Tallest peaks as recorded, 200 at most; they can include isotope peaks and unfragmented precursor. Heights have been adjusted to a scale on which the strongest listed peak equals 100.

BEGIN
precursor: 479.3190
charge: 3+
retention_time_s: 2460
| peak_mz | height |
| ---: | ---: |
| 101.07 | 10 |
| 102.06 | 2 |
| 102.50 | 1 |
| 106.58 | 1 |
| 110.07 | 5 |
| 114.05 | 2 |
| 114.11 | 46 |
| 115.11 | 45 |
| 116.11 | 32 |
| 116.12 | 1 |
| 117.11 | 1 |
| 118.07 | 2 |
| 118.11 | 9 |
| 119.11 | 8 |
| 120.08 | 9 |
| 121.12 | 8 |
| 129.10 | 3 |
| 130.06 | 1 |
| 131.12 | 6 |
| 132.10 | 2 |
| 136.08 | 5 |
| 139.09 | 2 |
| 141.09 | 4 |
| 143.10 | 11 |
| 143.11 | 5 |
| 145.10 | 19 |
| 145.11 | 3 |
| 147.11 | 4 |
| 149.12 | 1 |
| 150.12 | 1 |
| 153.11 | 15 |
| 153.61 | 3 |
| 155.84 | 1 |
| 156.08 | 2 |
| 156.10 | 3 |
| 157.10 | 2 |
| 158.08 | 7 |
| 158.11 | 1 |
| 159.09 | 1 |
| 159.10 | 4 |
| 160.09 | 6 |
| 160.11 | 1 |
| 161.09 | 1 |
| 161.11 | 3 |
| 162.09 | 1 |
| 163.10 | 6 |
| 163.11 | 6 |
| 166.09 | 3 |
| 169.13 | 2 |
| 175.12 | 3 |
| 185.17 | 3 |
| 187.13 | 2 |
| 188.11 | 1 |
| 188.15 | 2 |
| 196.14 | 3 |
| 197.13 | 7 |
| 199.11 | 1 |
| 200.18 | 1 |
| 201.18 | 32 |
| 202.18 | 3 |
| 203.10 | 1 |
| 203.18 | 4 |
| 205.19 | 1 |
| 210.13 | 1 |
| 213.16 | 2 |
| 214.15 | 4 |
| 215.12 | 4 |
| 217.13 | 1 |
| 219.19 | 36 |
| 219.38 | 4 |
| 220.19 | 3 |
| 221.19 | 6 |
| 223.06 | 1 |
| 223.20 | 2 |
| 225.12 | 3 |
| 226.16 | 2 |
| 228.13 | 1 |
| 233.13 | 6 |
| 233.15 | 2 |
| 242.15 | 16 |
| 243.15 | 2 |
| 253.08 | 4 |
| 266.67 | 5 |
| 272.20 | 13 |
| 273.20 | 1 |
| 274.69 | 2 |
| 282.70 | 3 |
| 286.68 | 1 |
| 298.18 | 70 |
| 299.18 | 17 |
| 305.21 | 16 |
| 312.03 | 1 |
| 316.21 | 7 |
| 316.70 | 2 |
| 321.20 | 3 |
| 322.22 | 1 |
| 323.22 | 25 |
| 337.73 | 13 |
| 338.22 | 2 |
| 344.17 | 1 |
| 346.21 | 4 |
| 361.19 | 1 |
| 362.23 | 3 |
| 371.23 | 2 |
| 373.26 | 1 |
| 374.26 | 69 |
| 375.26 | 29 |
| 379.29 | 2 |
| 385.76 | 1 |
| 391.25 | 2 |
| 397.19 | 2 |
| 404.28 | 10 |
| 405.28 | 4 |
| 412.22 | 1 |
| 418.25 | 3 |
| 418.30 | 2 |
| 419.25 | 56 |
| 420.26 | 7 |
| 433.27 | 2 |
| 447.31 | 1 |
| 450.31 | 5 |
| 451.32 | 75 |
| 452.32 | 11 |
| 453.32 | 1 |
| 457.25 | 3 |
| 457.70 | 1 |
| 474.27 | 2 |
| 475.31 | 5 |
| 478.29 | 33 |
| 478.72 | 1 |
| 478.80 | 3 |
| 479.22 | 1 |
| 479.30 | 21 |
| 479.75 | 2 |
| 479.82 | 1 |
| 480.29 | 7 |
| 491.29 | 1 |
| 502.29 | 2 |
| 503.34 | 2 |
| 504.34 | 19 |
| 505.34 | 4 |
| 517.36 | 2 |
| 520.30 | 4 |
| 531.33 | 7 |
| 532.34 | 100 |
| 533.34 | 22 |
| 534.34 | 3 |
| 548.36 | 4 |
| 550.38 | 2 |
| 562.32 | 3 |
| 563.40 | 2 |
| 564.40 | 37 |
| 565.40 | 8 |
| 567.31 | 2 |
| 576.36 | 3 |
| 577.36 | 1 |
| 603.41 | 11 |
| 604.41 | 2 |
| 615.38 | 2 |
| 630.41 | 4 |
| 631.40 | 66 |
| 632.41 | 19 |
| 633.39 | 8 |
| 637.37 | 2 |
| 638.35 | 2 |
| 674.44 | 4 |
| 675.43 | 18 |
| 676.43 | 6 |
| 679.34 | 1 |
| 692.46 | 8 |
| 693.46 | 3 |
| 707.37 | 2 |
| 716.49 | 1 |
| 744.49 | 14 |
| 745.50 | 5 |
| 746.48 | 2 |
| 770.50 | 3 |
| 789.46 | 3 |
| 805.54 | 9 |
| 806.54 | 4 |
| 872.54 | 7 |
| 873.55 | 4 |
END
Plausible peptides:
#1 [iTRAQ8plex]-NLVIQLK[iTRAQ8plex] | 99%
Elemental formula: C52[13C]14H118N16[15N]2O16
Calculated monoisotopic mass: 1434.9384 Da
Precursor mass error: -2.2 ppm
Taxon: Penaeus vannamei
Ions assigned: Q immonium at 101.07; reporter ion at 114.11; reporter ion at 115.11; reporter ion at 116.11; reporter ion at 116.12; reporter ion at 117.11; reporter ion at 118.11; reporter ion at 119.11; reporter ion at 121.12; internal LV-CO at 185.17; internal LV at 213.16; internal IQ-CO at 214.15; y1++ at 226.16; internal IQ at 242.15; internal IQ M+1 at 243.15; y2++ at 282.70; intact tag at 305.21; b1 at 419.25; b1 M+1 at 420.26; y1 at 451.32; y1 M+1 at 452.32; y1 M+2 at 453.32; a2 at 504.34; a2 M+1 at 505.34; b2 at 532.34; b2 M+1 at 533.34; b2 M+2 at 534.34; y2 at 564.40; y2 M+1 at 565.40; a3 at 603.41; b3 at 631.40; b3 M+1 at 632.41; y3-H2O at 674.44; y3-NH3 at 675.43; y3-NH3 M+1 at 676.43; y3 at 692.46; y3 M+1 at 693.46; a4 at 716.49; b4 at 744.49; b4 M+1 at 745.50; y4 at 805.54; y4 M+1 at 806.54; b5 at 872.54; b5 M+1 at 873.55

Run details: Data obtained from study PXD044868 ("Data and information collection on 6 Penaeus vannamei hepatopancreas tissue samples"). Species sampled: Penaeus vannamei. Experimental condition: material: hepatopancreas; treatment: white spot syndrome virus infection; time: 12 h post infection. Peptides were generated by digestion with trypsin. The peptides were measured on Q Exactive HF.